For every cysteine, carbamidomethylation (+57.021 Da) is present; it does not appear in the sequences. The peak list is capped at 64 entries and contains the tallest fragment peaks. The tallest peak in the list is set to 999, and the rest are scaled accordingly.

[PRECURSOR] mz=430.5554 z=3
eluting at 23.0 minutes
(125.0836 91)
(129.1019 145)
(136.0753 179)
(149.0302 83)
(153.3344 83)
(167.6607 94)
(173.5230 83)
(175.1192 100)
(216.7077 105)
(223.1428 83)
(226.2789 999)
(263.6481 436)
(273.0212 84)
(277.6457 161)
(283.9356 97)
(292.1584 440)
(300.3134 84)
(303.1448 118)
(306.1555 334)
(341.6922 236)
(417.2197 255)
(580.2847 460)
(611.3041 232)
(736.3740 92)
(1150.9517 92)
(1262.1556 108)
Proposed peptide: YRPHGVYGNAR
Confidence: 0.99
Mods: none; Chemical formula: C57H84N20O15; Calculated monoisotopic mass: 1288.6425 Da; Mass error: +1.4 ppm; Matched intensity: 32%; Bonds covered: 4 of 10; Source protein: Starch synthase catalytic domain-containing protein (CHLRE_04g215150v5, A0A2K3DTR9); Protein's organism: Chlamydomonas reinhardtii; Residues the ladder does not order: Y1-H4, Y7-A10
Assigned peaks:
136.08: immonium Y
175.12: y1
277.65: b4^2
303.14: b2-NH3
306.16: b5^2
580.28: y5
611.30: b5
736.37: y7

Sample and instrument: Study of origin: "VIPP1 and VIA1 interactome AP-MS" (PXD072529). Species listed for the study: Synechocystis sp. PCC 6803 and Chlamydomonas reinhardtii. Sample details: extract: co-immunoprecipitation eluate, in-gel trypsin digest. The protease here was trypsin. Peptides were fragmented with HCD.